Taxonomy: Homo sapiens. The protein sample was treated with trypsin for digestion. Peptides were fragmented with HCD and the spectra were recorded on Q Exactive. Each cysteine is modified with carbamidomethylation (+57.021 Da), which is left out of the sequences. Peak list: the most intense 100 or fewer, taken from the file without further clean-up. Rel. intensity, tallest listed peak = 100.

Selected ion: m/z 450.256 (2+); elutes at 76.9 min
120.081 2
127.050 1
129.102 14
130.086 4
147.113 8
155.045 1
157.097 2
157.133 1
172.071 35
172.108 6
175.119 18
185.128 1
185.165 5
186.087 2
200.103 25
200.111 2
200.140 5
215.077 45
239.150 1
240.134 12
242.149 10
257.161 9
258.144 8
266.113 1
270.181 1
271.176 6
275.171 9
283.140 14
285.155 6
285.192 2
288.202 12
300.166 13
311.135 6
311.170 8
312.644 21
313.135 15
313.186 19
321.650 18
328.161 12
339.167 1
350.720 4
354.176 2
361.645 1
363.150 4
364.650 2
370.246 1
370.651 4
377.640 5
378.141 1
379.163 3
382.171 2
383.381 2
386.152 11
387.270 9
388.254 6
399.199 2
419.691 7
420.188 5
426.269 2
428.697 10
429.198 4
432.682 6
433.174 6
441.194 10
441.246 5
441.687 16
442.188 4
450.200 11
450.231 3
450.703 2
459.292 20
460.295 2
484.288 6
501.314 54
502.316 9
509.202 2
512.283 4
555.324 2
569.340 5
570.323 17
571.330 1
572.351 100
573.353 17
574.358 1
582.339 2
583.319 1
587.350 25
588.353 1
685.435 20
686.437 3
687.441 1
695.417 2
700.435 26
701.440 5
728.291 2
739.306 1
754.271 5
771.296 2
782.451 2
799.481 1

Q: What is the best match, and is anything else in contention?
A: (+43.01)-GNLANVIR
Estimated confidence: 0.90

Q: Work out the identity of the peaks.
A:
m/z 175.119: y1
m/z 288.202: y2
m/z 387.270: y3
m/z 501.314: y4
m/z 572.351: y5
m/z 685.435: y6
m/z 799.481: y7
m/z 215.077: b2
m/z 328.161: b3
m/z 399.199: b4
m/z 271.176: y2-NH3
m/z 370.246: y3-NH3
m/z 484.288: y4-NH3
m/z 555.324: y5-NH3
m/z 782.451: y7-NH3
m/z 311.135: b3-NH3
m/z 382.171: b4-NH3
m/z 300.166: a3
m/z 441.246: prec-H2O++
m/z 285.155: internal-ANV
m/z 502.316: y4 isotope
m/z 573.353: y5 isotope
m/z 574.358: y5 2nd isotope
m/z 686.437: y6 isotope
m/z 687.441: y6 2nd isotope

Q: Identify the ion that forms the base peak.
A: m/z 572.351 = y5; the last 5 residues (ANVIR), charge 1+.